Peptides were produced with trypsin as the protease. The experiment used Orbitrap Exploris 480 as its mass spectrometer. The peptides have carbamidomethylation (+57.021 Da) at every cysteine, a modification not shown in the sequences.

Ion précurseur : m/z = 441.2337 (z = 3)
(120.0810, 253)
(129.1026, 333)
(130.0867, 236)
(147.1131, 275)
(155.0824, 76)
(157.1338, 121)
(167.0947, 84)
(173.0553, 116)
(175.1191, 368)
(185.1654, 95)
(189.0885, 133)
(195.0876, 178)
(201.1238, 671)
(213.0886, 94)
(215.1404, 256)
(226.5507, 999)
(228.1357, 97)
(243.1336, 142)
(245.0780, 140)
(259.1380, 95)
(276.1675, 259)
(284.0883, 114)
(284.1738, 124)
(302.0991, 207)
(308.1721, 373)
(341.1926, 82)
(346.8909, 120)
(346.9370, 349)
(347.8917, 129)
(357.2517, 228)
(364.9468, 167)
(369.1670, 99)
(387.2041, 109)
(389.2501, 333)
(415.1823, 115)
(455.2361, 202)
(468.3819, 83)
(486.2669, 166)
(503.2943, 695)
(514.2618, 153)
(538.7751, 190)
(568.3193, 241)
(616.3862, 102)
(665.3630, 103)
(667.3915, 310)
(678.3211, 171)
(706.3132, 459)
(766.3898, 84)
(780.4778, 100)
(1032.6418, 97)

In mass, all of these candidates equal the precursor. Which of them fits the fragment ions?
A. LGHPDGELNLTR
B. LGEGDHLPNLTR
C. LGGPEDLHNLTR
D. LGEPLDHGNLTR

A (LGHPDGELNLTR). Matched b and y ion counts: 7 for A, 4 for B, 5 for C and 4 for D.

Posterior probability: 0.99
Annotated peaks:
175.1191 → y1+
276.1675 → y2+
389.2501 → y3+
503.2943 → y4+
616.3862 → y5+
308.1721 → b3+
706.3132 → b7+
259.1380 → y2-NH3+
486.2669 → y4-NH3+
678.3211 → a7+
284.0883 → DGE-H2O internal
302.0991 → DGE internal
415.1823 → DGEL internal